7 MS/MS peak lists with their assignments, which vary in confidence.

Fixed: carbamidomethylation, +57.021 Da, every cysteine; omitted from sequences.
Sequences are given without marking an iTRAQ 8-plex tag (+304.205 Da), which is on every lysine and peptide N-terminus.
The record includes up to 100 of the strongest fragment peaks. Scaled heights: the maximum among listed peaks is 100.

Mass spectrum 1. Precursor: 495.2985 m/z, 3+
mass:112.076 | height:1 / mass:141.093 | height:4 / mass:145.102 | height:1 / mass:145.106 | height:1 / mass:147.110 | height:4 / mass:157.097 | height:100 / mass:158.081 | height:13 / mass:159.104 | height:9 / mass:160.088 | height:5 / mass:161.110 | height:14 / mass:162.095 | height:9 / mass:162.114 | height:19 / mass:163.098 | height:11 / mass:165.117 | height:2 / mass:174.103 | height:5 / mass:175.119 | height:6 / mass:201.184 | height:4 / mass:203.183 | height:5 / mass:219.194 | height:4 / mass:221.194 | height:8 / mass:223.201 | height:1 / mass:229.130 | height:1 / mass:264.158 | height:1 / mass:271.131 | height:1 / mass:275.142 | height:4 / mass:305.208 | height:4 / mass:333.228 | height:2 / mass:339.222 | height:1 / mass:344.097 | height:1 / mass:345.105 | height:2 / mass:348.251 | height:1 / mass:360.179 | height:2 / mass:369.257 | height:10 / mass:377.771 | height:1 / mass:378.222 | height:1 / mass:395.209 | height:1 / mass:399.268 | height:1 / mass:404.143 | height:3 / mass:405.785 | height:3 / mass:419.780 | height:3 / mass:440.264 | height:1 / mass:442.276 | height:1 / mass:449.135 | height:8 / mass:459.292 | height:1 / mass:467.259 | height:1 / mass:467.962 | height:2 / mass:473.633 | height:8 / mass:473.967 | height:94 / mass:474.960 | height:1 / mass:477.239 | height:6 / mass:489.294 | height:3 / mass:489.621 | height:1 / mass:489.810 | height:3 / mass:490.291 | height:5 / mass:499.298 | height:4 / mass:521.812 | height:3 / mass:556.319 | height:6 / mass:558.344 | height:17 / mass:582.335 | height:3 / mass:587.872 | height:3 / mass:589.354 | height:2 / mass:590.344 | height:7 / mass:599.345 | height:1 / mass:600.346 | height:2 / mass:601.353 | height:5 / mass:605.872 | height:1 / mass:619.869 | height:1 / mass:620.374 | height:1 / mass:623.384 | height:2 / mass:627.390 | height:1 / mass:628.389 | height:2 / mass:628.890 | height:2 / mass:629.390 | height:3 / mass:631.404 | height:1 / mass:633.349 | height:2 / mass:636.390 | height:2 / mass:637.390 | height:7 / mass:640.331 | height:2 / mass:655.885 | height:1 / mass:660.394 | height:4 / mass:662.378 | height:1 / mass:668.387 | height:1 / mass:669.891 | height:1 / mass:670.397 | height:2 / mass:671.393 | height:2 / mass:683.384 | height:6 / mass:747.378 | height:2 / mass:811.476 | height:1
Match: KTM(+15.99)GPVAR
P(correct): 80%
Matched peaks: 175.119 -> y_1; 229.130 -> y_2-NH3; 369.257 -> b_1++; 419.780 -> b_2++; 442.276 -> y_4; 473.967 -> parent-CH4SO+++; 489.294 -> parent-H2O+++; 489.621 -> parent-NH3+++; 499.298 -> y_5; 521.812 -> b_4++; 582.335 -> y_6-CH4SO; 619.869 -> b_6++; 620.374 -> b_6++ M+1; 683.384 -> y_7-CH4SO; 747.378 -> y_7

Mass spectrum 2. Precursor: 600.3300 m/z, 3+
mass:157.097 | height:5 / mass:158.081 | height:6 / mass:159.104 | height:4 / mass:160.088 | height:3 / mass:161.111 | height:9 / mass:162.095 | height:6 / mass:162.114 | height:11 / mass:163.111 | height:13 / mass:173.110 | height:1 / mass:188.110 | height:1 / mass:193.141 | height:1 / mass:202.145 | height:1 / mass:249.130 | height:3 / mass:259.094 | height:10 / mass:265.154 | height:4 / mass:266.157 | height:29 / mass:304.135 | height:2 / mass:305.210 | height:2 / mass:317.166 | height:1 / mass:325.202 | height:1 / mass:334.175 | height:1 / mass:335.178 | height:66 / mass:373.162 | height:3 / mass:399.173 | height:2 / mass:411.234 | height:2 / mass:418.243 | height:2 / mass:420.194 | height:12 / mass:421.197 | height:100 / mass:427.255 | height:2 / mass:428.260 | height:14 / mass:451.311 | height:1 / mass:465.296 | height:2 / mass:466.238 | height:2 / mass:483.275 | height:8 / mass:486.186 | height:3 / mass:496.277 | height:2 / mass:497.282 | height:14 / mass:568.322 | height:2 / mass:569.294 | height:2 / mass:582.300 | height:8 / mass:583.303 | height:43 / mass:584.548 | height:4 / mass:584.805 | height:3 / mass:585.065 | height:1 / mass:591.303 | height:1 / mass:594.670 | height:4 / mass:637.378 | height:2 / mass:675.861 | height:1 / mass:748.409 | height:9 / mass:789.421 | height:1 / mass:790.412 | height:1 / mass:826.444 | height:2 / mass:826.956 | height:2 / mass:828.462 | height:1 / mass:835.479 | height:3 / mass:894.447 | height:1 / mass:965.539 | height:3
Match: no peptide assigned

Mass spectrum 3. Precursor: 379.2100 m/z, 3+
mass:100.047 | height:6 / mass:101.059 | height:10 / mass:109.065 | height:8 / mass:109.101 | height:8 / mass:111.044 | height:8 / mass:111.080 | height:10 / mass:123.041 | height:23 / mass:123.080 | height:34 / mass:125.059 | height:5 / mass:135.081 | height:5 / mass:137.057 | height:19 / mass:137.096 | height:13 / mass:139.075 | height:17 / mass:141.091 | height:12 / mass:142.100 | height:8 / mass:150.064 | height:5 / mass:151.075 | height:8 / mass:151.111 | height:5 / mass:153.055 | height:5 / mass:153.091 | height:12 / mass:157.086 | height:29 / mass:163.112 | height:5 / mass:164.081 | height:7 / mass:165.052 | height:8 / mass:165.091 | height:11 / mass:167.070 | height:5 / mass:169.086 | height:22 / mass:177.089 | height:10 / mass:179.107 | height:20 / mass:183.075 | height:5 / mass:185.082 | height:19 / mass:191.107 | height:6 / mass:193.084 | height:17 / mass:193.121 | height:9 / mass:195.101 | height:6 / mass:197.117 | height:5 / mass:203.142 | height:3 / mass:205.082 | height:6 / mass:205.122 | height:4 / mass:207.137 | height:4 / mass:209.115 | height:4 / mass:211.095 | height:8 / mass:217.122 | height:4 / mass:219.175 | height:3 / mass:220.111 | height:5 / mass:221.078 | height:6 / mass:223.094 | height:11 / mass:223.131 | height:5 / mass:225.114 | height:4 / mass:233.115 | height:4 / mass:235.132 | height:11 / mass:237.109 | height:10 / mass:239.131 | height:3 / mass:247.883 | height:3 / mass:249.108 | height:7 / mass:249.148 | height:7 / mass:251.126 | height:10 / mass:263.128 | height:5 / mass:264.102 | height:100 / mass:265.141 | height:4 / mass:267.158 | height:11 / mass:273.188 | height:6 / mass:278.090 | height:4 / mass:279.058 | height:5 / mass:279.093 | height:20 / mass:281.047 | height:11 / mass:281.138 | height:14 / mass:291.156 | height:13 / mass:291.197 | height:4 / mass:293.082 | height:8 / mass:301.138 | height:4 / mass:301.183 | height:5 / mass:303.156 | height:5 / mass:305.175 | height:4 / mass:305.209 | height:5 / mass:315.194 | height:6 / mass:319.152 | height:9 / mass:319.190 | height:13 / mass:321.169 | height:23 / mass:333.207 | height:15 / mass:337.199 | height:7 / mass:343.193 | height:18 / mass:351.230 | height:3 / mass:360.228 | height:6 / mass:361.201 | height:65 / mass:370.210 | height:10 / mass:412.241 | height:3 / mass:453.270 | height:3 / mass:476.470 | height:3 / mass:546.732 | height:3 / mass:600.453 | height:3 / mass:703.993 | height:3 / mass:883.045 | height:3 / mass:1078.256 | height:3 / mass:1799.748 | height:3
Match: no confident match

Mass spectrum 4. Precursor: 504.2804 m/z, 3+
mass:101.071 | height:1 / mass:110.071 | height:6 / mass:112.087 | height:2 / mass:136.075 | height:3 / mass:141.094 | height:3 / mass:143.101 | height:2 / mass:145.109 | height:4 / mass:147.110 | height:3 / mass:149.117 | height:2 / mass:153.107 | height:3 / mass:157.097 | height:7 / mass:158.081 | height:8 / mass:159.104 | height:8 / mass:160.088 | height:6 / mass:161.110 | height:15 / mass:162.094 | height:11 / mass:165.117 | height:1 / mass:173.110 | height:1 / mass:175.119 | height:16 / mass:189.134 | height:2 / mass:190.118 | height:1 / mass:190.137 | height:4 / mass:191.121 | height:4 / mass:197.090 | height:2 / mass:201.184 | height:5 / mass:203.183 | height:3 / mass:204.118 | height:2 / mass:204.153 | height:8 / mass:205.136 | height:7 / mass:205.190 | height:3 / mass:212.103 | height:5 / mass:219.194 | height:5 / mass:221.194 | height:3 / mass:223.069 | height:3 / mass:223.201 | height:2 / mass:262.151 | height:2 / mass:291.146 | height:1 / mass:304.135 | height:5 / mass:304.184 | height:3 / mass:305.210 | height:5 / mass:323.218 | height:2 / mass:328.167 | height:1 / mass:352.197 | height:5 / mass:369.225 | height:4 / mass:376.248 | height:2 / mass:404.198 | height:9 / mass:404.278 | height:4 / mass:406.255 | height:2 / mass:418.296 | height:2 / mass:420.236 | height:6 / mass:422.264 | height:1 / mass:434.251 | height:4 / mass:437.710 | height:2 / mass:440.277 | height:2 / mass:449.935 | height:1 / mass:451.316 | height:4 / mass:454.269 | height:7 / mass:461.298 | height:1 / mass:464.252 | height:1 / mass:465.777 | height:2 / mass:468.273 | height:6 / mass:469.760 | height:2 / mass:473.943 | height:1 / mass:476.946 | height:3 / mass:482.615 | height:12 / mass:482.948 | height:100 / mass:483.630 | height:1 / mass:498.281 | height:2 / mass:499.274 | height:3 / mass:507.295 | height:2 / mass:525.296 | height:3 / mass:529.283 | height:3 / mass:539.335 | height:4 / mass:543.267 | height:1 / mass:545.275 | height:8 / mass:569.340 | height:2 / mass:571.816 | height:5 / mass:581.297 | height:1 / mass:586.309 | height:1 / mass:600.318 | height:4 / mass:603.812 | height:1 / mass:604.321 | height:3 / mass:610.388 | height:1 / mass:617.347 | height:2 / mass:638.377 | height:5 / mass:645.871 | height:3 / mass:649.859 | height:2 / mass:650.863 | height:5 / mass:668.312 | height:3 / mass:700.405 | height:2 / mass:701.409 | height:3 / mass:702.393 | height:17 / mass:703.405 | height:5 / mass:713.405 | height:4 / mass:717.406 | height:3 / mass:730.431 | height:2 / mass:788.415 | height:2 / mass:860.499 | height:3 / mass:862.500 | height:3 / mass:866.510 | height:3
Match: EM(+15.99)SILASQRR
P(correct): 70%
Matched peaks: 101.071 -> imm(Q); 112.087 -> imm(R-NH3); 175.119 -> y_1; 305.210 -> whole tag; 406.255 -> a_1; 422.264 -> y_7++; 434.251 -> b_1; 465.777 -> y_8++; 482.948 -> parent-CH4SO+++; 498.281 -> parent-H2O+++; 529.283 -> y_4-NH3; 581.297 -> b_2; 600.318 -> y_5-NH3; 604.321 -> b_3-CH4SO; 617.347 -> y_5; 668.312 -> b_3; 713.405 -> y_6-NH3; 717.406 -> b_4-CH4SO; 730.431 -> y_6

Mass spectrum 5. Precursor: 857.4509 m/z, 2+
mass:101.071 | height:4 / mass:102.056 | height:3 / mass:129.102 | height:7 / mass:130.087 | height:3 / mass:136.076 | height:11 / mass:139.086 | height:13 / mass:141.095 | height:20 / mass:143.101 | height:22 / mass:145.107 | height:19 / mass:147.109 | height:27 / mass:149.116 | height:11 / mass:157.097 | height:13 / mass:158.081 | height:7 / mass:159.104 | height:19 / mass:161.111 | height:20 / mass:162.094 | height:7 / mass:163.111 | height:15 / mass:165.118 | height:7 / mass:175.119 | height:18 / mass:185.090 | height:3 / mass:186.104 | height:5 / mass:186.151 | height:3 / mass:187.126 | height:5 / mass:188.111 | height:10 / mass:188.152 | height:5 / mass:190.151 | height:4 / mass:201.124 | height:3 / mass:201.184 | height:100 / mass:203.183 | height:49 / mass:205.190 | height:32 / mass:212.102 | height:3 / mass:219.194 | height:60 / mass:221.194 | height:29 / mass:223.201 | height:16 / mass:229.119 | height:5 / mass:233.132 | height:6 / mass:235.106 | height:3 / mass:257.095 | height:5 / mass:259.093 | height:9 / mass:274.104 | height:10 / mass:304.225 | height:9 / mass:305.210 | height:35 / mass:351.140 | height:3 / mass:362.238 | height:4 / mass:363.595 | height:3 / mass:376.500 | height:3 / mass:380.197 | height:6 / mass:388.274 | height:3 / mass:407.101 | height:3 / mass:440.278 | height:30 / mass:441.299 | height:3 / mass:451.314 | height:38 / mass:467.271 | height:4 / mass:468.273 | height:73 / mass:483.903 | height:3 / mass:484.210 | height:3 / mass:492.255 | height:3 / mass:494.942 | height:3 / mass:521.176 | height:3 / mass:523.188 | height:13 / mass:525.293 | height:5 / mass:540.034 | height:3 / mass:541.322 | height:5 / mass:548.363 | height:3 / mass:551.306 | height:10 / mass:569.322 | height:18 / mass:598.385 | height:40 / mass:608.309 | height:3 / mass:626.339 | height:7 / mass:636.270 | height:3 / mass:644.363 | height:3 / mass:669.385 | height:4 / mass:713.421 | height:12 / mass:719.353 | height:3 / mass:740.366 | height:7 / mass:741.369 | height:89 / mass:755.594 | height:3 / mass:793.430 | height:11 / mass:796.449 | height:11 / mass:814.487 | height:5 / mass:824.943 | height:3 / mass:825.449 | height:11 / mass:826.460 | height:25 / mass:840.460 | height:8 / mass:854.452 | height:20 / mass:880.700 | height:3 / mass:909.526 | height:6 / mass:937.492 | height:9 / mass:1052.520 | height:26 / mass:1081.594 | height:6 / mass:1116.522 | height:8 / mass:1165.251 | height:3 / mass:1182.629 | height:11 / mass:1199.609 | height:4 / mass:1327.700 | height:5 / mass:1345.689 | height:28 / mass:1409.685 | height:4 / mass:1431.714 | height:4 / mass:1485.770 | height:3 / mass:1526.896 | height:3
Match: YTGDIM(+15.99)DFK
P(correct): 98%
Matched peaks: 136.076 -> imm(Y); 274.104 -> int TGD; 305.210 -> whole tag; 440.278 -> a_1; 451.314 -> y_1; 468.273 -> b_1; 541.322 -> a_2; 551.306 -> b_2-H2O; 569.322 -> b_2; 598.385 -> y_2; 626.339 -> b_3; 713.421 -> y_3; 741.369 -> b_4; 796.449 -> y_4-CH4SO; 825.449 -> parent-CH4SO++; 826.460 -> a_5; 854.452 -> b_5; 909.526 -> y_5-CH4SO; 937.492 -> b_6-CH4SO; 1052.520 -> b_7-CH4SO; 1116.522 -> b_7; 1182.629 -> y_8-CH4SO

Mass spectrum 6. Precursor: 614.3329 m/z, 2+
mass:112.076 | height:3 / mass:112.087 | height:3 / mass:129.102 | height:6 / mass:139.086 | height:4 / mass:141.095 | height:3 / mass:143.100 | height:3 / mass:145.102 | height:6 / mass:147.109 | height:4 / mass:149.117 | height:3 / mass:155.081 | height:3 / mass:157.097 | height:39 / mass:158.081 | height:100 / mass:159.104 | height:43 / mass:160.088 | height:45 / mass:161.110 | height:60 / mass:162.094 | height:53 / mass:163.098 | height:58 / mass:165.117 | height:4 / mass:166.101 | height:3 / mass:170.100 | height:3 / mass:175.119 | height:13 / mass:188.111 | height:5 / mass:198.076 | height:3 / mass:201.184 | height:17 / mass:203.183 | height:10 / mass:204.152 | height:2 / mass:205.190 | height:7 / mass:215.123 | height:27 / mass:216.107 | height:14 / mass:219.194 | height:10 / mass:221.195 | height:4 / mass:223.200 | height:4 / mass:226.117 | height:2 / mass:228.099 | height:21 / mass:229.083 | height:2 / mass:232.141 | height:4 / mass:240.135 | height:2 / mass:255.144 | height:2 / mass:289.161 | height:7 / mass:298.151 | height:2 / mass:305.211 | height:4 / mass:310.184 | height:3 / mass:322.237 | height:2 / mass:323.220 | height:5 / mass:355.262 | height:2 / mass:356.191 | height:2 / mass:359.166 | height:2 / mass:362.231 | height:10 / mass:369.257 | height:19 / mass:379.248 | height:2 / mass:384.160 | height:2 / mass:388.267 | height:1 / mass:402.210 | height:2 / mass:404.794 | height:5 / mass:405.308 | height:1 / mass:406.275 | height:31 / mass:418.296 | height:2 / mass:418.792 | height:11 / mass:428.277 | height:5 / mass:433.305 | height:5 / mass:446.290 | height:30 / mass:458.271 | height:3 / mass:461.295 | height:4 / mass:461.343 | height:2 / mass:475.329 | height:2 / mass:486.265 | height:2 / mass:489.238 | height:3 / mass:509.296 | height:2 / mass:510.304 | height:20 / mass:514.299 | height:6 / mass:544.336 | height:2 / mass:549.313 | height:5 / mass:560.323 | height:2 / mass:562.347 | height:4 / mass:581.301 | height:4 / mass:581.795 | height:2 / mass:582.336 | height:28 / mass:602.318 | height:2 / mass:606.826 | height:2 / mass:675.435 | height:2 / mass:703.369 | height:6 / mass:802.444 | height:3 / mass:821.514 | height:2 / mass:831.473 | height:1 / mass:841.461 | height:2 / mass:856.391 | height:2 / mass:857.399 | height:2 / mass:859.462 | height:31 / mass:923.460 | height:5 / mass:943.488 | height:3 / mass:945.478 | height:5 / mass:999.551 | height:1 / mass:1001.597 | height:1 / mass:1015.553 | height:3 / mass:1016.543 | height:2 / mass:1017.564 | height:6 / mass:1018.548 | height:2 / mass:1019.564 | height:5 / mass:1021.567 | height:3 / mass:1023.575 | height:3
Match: GVTISSM(+15.99)GR
P(correct): 50%
Matched peaks: 112.087 -> imm(R-NH3); 175.119 -> y_1; 232.141 -> y_2; 305.211 -> whole tag; 362.231 -> b_1; 402.210 -> y_4-CH4SO; 433.305 -> a_2; 461.295 -> b_2; 489.238 -> y_5-CH4SO; 544.336 -> b_3-H2O; 562.347 -> b_3; 582.336 -> parent-CH4SO++; 675.435 -> b_4; 703.369 -> y_7-CH4SO; 802.444 -> y_8-CH4SO; 831.473 -> b_6-H2O

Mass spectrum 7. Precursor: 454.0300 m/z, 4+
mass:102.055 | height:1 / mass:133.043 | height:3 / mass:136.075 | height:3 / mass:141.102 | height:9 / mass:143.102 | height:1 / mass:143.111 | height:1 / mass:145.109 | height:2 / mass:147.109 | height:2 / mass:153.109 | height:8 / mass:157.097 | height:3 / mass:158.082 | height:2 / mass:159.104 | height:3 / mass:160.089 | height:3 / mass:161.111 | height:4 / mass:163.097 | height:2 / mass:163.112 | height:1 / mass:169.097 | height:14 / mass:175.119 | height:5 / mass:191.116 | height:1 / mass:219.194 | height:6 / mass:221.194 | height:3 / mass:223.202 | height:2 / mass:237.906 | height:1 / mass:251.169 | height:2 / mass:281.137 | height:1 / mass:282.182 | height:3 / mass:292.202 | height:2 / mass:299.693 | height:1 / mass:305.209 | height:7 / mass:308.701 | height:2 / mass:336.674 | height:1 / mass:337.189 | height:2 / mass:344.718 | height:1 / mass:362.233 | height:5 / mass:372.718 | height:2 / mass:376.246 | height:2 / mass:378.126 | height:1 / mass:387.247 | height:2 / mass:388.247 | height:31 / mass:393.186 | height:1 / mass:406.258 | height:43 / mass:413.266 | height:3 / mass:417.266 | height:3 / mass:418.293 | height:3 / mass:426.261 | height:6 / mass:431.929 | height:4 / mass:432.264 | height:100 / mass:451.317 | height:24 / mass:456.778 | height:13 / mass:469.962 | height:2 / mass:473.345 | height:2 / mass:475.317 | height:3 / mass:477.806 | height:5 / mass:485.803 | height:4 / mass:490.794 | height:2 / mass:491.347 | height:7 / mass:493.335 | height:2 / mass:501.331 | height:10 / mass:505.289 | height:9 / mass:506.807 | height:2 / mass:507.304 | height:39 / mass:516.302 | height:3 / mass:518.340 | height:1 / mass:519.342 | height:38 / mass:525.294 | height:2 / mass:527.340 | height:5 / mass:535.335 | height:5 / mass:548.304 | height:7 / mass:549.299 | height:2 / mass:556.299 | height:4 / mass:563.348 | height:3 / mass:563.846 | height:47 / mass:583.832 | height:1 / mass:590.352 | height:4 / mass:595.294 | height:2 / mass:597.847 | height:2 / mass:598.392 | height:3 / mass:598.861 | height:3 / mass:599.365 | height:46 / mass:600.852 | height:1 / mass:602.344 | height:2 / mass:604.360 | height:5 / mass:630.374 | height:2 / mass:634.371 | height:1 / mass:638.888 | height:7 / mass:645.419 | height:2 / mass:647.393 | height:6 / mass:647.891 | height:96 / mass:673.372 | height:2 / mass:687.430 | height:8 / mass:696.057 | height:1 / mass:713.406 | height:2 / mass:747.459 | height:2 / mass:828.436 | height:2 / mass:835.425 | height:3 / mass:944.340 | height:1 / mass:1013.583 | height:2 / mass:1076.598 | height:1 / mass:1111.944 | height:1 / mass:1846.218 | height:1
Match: TIPALTSFAKR
P(correct): 90%
Matched peaks: 141.102 -> int PA-CO; 169.097 -> int PA; 175.119 -> y_1; 282.182 -> int IPA; 305.209 -> whole tag; 406.258 -> b_1; 413.266 -> y_4++; 432.264 -> y_9+++; 456.778 -> y_5++; 469.962 -> y_10+++; 491.347 -> a_2; 501.331 -> b_2-H2O; 507.304 -> y_6++; 519.342 -> b_2; 563.846 -> y_7++; 590.352 -> y_8-H2O++; 598.392 -> b_3-H2O; 599.365 -> y_8++; 638.888 -> y_9-H2O++; 647.891 -> y_9++; 687.430 -> b_4

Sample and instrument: The sample is from Phaeodactylum tricornutum. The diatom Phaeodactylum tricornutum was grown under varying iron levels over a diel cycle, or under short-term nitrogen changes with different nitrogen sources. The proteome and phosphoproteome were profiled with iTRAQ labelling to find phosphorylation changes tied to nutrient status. Protein cleavage by trypsin. Note that the instrument was LTQ Orbitrap Velos.